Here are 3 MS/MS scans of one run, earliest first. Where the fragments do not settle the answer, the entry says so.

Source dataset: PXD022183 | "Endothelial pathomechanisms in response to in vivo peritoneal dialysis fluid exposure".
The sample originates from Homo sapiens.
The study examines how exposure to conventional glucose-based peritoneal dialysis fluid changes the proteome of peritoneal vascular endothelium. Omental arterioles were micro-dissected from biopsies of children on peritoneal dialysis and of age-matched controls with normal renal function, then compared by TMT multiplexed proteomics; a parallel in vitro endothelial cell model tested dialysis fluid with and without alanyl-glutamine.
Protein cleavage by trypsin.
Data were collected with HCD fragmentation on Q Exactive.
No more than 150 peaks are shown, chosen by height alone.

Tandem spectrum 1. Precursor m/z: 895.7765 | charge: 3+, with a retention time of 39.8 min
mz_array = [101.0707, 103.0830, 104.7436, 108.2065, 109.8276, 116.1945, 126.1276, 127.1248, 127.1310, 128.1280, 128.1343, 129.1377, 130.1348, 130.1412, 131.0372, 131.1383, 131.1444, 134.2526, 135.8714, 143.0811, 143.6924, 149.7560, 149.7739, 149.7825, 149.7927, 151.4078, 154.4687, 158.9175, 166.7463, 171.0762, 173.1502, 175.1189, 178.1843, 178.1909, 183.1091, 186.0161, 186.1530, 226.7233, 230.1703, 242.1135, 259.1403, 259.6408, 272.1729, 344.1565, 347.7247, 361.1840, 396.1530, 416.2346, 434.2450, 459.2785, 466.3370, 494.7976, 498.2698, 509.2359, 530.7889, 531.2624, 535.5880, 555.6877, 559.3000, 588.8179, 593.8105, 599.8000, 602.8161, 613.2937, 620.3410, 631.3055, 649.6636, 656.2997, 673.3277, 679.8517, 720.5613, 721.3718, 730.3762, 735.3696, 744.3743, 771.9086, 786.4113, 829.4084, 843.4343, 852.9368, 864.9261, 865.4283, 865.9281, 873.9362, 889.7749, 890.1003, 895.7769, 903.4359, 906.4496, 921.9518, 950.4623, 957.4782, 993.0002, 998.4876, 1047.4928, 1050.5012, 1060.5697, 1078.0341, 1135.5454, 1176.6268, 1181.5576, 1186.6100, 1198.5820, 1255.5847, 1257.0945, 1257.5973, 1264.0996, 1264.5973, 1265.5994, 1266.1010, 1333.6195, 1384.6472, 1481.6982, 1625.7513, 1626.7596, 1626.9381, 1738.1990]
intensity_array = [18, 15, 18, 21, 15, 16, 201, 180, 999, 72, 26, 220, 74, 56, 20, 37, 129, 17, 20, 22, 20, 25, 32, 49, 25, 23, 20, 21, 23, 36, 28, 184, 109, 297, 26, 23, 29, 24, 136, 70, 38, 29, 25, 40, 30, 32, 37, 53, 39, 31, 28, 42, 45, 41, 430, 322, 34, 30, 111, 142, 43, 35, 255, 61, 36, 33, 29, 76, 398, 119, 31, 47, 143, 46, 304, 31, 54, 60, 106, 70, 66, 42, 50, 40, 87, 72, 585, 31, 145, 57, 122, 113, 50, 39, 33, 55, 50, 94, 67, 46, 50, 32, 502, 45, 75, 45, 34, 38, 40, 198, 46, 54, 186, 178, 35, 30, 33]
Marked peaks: 175.1189 = y1 +R; 361.1840 = y3 +GE; 673.3277 = y7; 786.4113 = y8 +L; 843.4343 = y9 +G; 957.4782 = y10 +N; 1198.5820 = y13 +P(ox)GA; 599.8000 = y13²⁺; 1384.6472 = y15 +GE; 1481.6982 = y16 +P; 1625.7513 = y18 +GS; 1078.0341 = y21²⁺ +GK(tmt)D; 1135.5454 = y22²⁺ +D; 416.2346 = b2 +(tmt)-GE; 531.2624 = b3 +D; 1060.5697 = b6 +GK(tmt)D; 530.7889 = b6²⁺; 559.3000 = b7²⁺ +G; 602.8161 = b8²⁺ +S; 679.8517 = b10²⁺ +PG; 744.3743 = b11²⁺ +E; 829.4084 = b13²⁺ +P(ox)G; 864.9261 = b14²⁺ +A; 921.9518 = b15²⁺ +N; 950.4623 = b16²⁺ +G; 344.1565 = y3-NH3; 656.2997 = y7-NH3; 1181.5576 = y13-NH3; 1186.6100 = b8-H2O; 593.8105 = b8-H2O²⁺; 735.3696 = b11-H2O²⁺; 998.4876 = b17-NH3²⁺; 889.7749 = precursor-H2O³⁺; 895.7769 = precursor³⁺; 143.0811 = internal AA; 171.0762 = internal P(ox)G; 242.1135 = internal GSP; 230.1703 = whole tag; 126.1276 = reporter; 127.1248 = reporter; 127.1310 = reporter; 128.1280 = reporter; 128.1343 = reporter; 129.1377 = reporter; 130.1348 = reporter; 130.1412 = reporter; 131.1383 = reporter; 131.1444 = reporter; 865.4283 = b14²⁺ 13C; 865.9281 = b14²⁺ 13C2; 1626.7596 = y18 13C
Putative IDs: {"(tmt)-GEDGK(tmt)DGSPGEP(ox)GANGLP(ox)GAAGER": 0.75, "anything else": 0.25}

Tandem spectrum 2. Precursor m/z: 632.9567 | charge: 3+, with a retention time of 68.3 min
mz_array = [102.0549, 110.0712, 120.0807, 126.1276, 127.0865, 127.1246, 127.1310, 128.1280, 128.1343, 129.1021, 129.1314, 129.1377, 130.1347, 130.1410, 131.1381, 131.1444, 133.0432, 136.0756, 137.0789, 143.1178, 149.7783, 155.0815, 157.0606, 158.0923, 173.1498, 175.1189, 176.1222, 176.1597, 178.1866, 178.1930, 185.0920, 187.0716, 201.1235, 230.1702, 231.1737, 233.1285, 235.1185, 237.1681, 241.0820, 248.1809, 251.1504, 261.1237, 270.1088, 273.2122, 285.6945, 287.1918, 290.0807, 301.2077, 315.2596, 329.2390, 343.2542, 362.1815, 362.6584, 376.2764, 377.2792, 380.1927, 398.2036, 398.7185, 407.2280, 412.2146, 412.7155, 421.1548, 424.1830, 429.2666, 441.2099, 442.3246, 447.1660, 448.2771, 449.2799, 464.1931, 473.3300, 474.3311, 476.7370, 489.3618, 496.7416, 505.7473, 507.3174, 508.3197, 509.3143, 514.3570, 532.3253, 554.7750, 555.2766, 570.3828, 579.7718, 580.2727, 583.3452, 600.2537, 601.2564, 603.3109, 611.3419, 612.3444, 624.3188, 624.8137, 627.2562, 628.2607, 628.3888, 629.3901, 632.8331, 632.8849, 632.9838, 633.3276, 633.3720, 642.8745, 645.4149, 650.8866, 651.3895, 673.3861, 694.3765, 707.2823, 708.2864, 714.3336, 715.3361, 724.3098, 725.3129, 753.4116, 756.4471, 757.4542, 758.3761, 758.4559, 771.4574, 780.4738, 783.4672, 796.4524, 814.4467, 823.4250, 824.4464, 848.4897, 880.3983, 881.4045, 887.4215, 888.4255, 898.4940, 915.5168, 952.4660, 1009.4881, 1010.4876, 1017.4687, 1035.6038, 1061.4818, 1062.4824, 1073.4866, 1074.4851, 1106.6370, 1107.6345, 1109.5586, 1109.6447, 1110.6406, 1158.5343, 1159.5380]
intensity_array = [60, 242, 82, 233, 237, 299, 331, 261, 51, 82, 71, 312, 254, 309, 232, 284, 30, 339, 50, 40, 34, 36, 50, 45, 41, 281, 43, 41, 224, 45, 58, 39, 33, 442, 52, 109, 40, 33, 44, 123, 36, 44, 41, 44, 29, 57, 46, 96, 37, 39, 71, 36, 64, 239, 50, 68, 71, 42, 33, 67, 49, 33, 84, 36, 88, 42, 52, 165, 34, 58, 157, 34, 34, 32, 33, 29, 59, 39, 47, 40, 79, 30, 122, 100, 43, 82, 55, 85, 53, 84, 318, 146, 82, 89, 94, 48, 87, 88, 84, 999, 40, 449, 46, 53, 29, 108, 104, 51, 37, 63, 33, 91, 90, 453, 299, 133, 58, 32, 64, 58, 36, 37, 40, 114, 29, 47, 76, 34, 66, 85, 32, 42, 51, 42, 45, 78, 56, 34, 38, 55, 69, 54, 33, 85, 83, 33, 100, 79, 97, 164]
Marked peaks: 175.1189 = y1 +R; 464.1931 = y3 +C(cam)E; 627.2562 = y4 +Y; 724.3098 = y5 +P; 362.6584 = y5²⁺; 880.3983 = y7 +GV; 301.2077 = b1 +(tmt)-A; 448.2771 = b2 +F; 611.3419 = b3 +Y; 758.3761 = b4 +M(ox); 887.4215 = b5 +E; 1073.4866 = b7 +EG; 158.0923 = y1-NH3; 447.1660 = y3-NH3; 707.2823 = y5-NH3; 694.3765 = b4-CH4SO; 823.4250 = b5-CH4SO; 952.4660 = b6-CH4SO; 1009.4881 = b7-CH4SO; 273.2122 = a1; 583.3452 = a3; 421.1548 = internal PYC(cam); 102.0549 = immonium E; 120.0807 = immonium F; 133.0432 = immonium C(cam); 136.0756 = immonium Y; 230.1702 = whole tag; 126.1276 = reporter; 127.1246 = reporter; 127.1310 = reporter; 128.1280 = reporter; 128.1343 = reporter; 129.1314 = reporter; 129.1377 = reporter; 130.1347 = reporter; 130.1410 = reporter; 131.1381 = reporter; 131.1444 = reporter; 137.0789 = immonium Y 13C; 176.1222 = y1 13C; 231.1737 = whole tag 13C; 449.2799 = b2 13C; 612.3444 = b3 13C; 628.2607 = y4 13C; 708.2864 = y5-NH3 13C; 725.3129 = y5 13C; 881.4045 = y7 13C; 888.4255 = b5 13C; 1010.4876 = b7-CH4SO 13C; 1074.4851 = b7 13C
Putative IDs: {"(tmt)-AFYM(ox)EEGVPYC(cam)ER at M+1": 0.99}
Elemental formula: C81[13C]4H123N18[15N]O26S2

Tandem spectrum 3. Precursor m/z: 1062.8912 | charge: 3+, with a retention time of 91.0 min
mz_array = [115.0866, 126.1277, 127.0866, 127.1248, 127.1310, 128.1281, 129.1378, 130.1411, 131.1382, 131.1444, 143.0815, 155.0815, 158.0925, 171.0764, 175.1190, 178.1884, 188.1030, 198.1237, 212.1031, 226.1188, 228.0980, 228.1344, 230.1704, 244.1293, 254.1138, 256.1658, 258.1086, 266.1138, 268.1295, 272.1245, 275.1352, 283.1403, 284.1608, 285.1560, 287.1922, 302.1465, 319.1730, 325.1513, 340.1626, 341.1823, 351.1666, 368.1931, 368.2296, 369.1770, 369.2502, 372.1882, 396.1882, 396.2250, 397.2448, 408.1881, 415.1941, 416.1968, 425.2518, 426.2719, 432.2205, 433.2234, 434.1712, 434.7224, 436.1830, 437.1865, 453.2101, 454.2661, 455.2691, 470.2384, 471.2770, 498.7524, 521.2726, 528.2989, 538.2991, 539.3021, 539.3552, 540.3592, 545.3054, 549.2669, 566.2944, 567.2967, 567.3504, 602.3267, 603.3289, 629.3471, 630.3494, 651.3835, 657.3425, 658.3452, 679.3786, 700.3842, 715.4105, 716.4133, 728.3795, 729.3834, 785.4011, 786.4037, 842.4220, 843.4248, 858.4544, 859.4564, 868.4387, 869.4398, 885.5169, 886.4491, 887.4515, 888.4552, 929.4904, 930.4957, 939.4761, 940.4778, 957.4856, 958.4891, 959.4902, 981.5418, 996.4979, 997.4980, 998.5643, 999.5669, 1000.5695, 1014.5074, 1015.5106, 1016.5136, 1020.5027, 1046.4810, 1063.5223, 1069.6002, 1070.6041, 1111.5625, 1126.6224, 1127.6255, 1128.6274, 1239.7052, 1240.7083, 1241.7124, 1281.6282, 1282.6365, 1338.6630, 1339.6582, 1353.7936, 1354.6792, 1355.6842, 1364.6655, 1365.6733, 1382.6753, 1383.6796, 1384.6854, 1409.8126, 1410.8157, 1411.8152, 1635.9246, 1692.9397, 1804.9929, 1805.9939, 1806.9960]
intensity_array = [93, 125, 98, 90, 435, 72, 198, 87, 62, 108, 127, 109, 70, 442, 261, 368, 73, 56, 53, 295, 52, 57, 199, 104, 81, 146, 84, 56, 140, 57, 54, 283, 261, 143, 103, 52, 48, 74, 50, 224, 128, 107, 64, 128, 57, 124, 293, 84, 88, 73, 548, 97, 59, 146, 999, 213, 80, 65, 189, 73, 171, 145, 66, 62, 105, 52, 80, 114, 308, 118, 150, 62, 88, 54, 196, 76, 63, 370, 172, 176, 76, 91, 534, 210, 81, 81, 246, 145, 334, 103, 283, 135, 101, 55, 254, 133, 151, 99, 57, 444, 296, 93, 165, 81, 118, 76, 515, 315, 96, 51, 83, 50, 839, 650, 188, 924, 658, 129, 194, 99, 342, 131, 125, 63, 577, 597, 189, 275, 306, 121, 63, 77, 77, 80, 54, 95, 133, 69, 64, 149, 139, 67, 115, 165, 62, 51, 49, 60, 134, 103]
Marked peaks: 175.1190 = y1 +R; 319.1730 = y3 +GS; 432.2205 = y4 +P(ox); 545.3054 = y5 +L; 602.3267 = y6 +G; 715.4105 = y7 +L; 885.5169 = y9 +GI; 998.5643 = y10 +P(ox); 1069.6002 = y11 +A; 1126.6224 = y12 +G; 1239.7052 = y13 +L; 1409.8126 = y15 +GL; 1804.9929 = y19; 287.1922 = b1 +(tmt)-G; 471.2770 = b3 +PS; 528.2989 = b4 +G; 657.3425 = b5 +E; 728.3795 = b6 +A; 785.4011 = b7 +G; 886.4491 = b8 +T; 957.4856 = b9 +A; 1014.5074 = b10 +G; 1111.5625 = b11 +P; 1281.6282 = b13 +P(ox)G; 1382.6753 = b14 +T; 158.0925 = y1-NH3; 302.1465 = y3-NH3; 415.1941 = y4-NH3; 981.5418 = y10-NH3; 868.4387 = b8-H2O; 939.4761 = b9-H2O; 996.4979 = b10-H2O; 1364.6655 = b14-H2O; 629.3471 = a5; 700.3842 = a6; 858.4544 = a8; 929.4904 = a9; 1354.6792 = a14; 127.0866 = internal GP-CO; 143.0815 = internal P(ox)G-CO; 155.0815 = internal GP; 171.0764 = internal P(ox)G; 198.1237 = internal PQ-CO; 226.1188 = internal PQ; 254.1138 = internal P(ox)GT-H2O; 258.1086 = internal GEA; 268.1295 = internal GPP(ox); 272.1245 = internal P(ox)GT; 283.1403 = internal GPQ; 284.1608 = internal P(ox)GI; 325.1513 = internal GPP(ox)G; 340.1626 = internal GPQG; 341.1823 = internal GLP(ox)G; 369.1770 = internal PP(ox)GT; 396.1882 = internal P(ox)GPQ; 396.2250 = internal PQGL; 397.2448 = internal P(ox)GIL; 453.2101 = internal P(ox)GPQG; 454.2661 = internal P(ox)GILG; 566.2944 = internal P(ox)GPQGL; 567.3504 = internal P(ox)GILGL; 230.1704 = whole tag; 126.1277 = reporter; 127.1248 = reporter; 127.1310 = reporter; 128.1281 = reporter; 129.1378 = reporter; 130.1411 = reporter; 131.1382 = reporter; 131.1444 = reporter; 416.1968 = y4-NH3 13C; 433.2234 = y4 13C; 455.2691 = internal P(ox)GILG 13C; 567.2967 = internal P(ox)GPQGL 13C; 603.3289 = y6 13C; 630.3494 = a5 13C; 658.3452 = b5 13C; 716.4133 = y7 13C; 729.3834 = b6 13C; 786.4037 = b7 13C; 859.4564 = a8 13C; 869.4398 = b8-H2O 13C; 887.4515 = b8 13C; 888.4552 = b8 13C2; 930.4957 = a9 13C; 940.4778 = b9-H2O 13C; 958.4891 = b9 13C; 959.4902 = b9 13C2; 997.4980 = b10-H2O 13C; 999.5669 = y10 13C; 1000.5695 = y10 13C2; 1015.5106 = b10 13C; 1016.5136 = b10 13C2; 1070.6041 = y11 13C; 1127.6255 = y12 13C; 1128.6274 = y12 13C2; 1240.7083 = y13 13C; 1241.7124 = y13 13C2; 1282.6365 = b13 13C; 1355.6842 = a14 13C; 1365.6733 = b14-H2O 13C; 1383.6796 = b14 13C; 1384.6854 = b14 13C2; 1410.8157 = y15 13C; 1411.8152 = y15 13C2
Putative IDs: {"(tmt)-GPSGEAGTAGPP(ox)GTP(ox)GPQGLLGAP(ox)GILGLP(ox)GSR": 0.70, "anything else": 0.30}